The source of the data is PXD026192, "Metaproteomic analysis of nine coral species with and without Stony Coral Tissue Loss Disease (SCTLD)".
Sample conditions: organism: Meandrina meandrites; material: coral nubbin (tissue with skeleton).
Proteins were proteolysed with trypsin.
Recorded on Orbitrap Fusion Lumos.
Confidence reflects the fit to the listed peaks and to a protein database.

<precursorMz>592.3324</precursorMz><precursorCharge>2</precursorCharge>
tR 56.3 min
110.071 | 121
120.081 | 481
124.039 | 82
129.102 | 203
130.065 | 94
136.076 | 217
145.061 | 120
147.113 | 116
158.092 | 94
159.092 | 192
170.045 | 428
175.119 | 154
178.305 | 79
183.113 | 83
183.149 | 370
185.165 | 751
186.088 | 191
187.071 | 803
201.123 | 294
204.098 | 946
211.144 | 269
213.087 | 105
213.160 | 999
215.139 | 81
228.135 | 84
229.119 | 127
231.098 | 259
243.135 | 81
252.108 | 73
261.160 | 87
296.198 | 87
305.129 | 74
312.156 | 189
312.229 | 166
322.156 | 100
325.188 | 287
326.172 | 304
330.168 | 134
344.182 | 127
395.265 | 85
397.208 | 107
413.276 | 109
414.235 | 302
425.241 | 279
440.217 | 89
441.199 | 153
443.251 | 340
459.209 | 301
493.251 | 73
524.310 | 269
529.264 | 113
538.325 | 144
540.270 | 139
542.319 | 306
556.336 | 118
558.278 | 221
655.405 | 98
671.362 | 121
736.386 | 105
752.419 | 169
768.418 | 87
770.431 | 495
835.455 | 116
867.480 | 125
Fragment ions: 183.113 int VT-H2O, 183.149 int PI-CO, 185.165 a2+, 186.088 y2-H2O+, 187.071 y2-NH3+, 201.123 int VT, 204.098 y2+, 211.144 int PI, 213.087 int DP, 213.160 b2+, 215.139 int EI-CO, 228.135 int IN, 229.119 int ID, 231.098 int TE, 243.135 int EI, 312.156 int VTE-H2O, 312.229 b3+, 325.188 int PIN, 326.172 int IDP, 330.168 int VTE, 344.182 int TEI, 395.265 b4-H2O+, 397.208 y4-NH3+, 413.276 b4+, 414.235 y4+, 440.217 int DPIN, 443.251 int IVTE, 459.209 int TEID, 524.310 b5-H2O+, 529.264 y5+, 542.319 b5+, 655.405 b6+, 752.419 b7-H2O+, 770.431 b7+, 867.480 b8+
Likeliest peptide: VIVTEIDPINA 50% or VLVTEIDPINA 50%
Neutral mass: 1182.650 Da